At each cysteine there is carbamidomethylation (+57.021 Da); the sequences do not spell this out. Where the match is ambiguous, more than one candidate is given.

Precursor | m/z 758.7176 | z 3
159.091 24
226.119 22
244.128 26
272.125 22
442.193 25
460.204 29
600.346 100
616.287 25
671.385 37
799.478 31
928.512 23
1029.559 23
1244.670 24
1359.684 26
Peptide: TDKDGVWIDSQTEKAPNLTR (very likely)
Modified residues: none
Chemical formula: C97H156N28O35
Mass error: +1.0 ppm
Matched intensity: 95%
Bond coverage: 9 of 19
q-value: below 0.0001
Source protein: Uncharacterized protein (F6W70_09220, A0A4Y4B7N7)
Order taken from the database: T1-D4, G5-V6, W7-I8, S10-Q11, P16-R20
Fragment annotation: immonium W 159.091, internal DK 244.128, internal DGV 272.125, b4-H2O+ 442.193, b4+ 460.204, y5+ 600.346, b6+ 616.287, y6+ 671.385, y7+ 799.478, y8+ 928.512, y9+ 1029.559, y11+ 1244.670, y12+ 1359.684

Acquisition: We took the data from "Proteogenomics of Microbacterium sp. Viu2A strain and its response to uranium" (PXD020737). Biological source: Microbacterium sp. The sample: strain: Viu2A. Proteins were subjected to digestion with trypsin. Run on Q Exactive HF.